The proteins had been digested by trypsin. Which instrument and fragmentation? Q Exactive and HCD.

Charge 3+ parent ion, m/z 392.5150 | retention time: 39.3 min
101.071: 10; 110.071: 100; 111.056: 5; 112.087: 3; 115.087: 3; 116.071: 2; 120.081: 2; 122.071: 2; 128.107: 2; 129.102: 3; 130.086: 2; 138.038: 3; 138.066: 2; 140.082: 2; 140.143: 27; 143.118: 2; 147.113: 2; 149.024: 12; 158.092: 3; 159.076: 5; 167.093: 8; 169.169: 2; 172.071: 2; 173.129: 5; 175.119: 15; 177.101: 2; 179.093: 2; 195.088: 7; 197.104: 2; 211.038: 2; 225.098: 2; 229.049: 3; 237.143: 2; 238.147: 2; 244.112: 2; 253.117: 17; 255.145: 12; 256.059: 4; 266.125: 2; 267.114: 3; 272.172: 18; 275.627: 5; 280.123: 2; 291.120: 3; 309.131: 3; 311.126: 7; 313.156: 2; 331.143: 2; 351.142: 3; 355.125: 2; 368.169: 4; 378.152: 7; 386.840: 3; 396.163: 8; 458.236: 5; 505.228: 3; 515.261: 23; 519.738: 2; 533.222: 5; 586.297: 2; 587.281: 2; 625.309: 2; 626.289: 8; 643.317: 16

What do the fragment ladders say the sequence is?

The precursor, m/z 392.5150 with charge state 3+, has neutral mass 1174.523 Da.

Reading from the C-terminal end, the y series starts at water plus a proton (19.018):
y1 175.119: +156.101 = R
y2 272.172: +97.053 = P
y3 458.236: +186.064 = E(+57.02)
y4 515.261: +57.025 = G
y5 643.317: +128.056 = Q
The last y ion falls 532.21 short of MH+, which corresponds to a gap, not read here

The b-ion series, read from the N-terminus, with a start of 1.007 (one proton):
b2 195.088: +194.081 = possibly G + H
b3 309.131: +114.043 = N
b4 396.163: +87.032 = S
b5 533.222: +137.059 = H

Combined: <gap 194.081>NSHQGE[Carbamidomethyl]PR. These steps give only the mass of each gap.

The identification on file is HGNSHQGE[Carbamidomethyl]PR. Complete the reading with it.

- HG: calculated 194.080, observed 194.081
The peptide's calculated mass is 1174.523 Da.

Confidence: probable
Ions assigned:
ion	m/z
imm Q	101.07
imm H	110.07
imm R-NH3	112.09
y1-NH3+	158.09
a2+	167.09
GN internal	172.07
y1+	175.12
b2+	195.09
SH-CO internal	197.10
SH internal	225.10
y2-NH3+	255.15
HQ internal	266.13
b5++	267.11
y2+	272.17
b3-H2O+	291.12
b3+	309.13
y5-H2O++	313.16
b6++	331.14
b7-NH3++	351.14
a4+	368.17
b4-H2O+	378.15
precursor-NH3+++	386.84
b4+	396.16
y3+	458.24
a5+	505.23
y4+	515.26
y9++	519.74
b5+	533.22
y5-H2O+	625.31
y5-NH3+	626.29
y5+	643.32